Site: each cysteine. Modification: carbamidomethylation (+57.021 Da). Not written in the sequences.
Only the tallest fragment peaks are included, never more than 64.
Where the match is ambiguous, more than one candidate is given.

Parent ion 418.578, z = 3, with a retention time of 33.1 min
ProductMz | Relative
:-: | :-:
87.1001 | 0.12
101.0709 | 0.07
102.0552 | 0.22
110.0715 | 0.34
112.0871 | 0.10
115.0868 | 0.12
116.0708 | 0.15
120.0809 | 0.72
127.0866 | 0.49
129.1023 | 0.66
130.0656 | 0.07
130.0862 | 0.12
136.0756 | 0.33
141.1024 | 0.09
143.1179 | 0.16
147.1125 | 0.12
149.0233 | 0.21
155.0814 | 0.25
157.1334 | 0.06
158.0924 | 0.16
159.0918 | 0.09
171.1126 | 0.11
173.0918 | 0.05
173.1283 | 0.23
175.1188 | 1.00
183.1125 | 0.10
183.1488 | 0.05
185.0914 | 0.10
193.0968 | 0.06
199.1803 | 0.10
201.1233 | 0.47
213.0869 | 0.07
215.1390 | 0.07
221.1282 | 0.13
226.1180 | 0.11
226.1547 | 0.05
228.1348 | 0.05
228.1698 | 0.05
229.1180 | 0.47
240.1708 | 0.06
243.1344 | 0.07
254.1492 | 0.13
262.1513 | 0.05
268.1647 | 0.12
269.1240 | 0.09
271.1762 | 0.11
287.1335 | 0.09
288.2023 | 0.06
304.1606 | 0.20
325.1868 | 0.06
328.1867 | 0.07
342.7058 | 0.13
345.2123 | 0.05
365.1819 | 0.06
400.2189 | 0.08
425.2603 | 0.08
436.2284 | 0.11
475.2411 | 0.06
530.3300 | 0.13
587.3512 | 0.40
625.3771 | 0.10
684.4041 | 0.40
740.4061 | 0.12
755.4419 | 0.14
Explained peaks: immonium E at 102.06; immonium R-NH3 at 112.09; y1-NH3+ at 158.09; y1+ at 175.12; a2+ at 201.12; internal-APG at 226.12; b2+ at 229.12; internal-PGI at 268.16; y2-NH3+ at 287.13; y2+ at 304.16; b6-H2O++ at 325.19; b3+ at 328.19; y6++ at 342.71; y3-NH3+ at 400.22; y4+ at 530.33; y5+ at 587.35; y6+ at 684.40; y7+ at 755.44
Assignment: VEVK[Carbamyl]APGIIER
Confidence in the match: 80%
Alternatives: VEVK[Carbamyl]APGILER (confidence 10%)
Leucine and isoleucine cannot be told apart here.

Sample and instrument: Digestion was done with trypsin. Fragmentation method: HCD.